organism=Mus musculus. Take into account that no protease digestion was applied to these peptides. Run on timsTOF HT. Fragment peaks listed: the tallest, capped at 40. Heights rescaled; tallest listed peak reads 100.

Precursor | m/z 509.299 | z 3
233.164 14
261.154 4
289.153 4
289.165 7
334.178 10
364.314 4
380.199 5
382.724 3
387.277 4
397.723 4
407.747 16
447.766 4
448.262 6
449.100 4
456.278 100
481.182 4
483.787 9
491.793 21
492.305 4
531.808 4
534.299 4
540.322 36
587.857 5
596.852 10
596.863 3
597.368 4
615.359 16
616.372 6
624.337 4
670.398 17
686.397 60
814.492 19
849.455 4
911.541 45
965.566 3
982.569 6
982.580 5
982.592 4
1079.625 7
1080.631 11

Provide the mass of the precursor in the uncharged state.
1524.875 Da, calculated as (m/z − 1.00728) × 3.

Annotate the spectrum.
387.277: y3 +VLR, 686.397: y6 +ANN, 814.492: y7 +K, 407.747: y7 2+, 982.580: y9 +AP, 491.793: y9 2+, 1079.625: y10 +P, 540.322: y10 2+, 596.863: y11 2+ +L, 670.398: y12 2+ +F, 334.178: b3 +SVF, 615.359: b6 +LPA, 911.541: b9 +PKA, 456.278: b9 2+, 965.566: y9-NH3, 531.808: y10-NH3 2+, 447.766: b9-NH3 2+, 597.368: y11 2+ 13C

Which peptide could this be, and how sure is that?
SVFLPAPKANNVLR (0.99)

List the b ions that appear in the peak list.
b3, b6 and b9.

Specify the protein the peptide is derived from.
Vitamin K-dependent protein Z (Proz, Q9CQW3), residues 23 to 36.

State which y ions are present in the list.
y3, y6, y7, y9, y10, y11 and y12.

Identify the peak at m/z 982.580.
Peak m/z 982.580 -> y9: the last 9 residues (APKANNVLR), charge 1+.